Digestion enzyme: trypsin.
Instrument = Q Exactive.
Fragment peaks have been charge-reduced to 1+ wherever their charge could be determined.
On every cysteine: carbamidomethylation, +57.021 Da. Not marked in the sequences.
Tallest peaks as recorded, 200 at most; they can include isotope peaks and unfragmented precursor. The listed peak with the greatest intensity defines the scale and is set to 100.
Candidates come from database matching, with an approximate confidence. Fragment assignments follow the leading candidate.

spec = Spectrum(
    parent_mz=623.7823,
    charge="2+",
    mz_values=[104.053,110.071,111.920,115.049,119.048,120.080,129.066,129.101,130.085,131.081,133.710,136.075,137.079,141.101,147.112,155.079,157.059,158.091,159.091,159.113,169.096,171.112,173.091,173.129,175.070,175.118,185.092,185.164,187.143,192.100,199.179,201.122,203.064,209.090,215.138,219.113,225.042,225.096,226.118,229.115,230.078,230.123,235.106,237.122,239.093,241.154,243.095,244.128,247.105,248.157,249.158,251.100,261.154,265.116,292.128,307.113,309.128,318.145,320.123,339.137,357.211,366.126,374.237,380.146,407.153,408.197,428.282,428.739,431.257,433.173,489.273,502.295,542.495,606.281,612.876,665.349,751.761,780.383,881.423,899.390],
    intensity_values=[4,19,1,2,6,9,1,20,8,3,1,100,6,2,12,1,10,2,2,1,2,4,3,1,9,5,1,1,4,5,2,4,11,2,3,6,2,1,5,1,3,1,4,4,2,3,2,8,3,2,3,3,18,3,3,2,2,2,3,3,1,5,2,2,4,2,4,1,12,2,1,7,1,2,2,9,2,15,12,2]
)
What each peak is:
147.11 y(1) +K
261.15 y(2) +N
374.24 y(3) +I
431.26 y(4) +G
502.30 y(5) +A
665.35 y(6) +Y
780.38 y(7) +D
881.42 y(8) +T
203.06 b(2) +SD
366.13 b(3) +Y
129.10 y(1)-18
130.09 y(1)-17
244.13 y(2)-17
357.21 y(3)-17
175.07 a(2)
129.07 AG internal
171.11 GI internal
235.11 YA internal
237.12 YT-28 internal
247.11 YT-18 internal
265.12 YT internal
292.13 YAG internal
407.15 DYAG internal
136.08 imm(Y)
137.08 imm(Y) 13C
Peptide matches:
#1 SDYTDYAGINK, 99%
Molecular formula: C54H79N13O21 | Share of listed intensity explained: 63% | Neutral mass: 1245.550 Da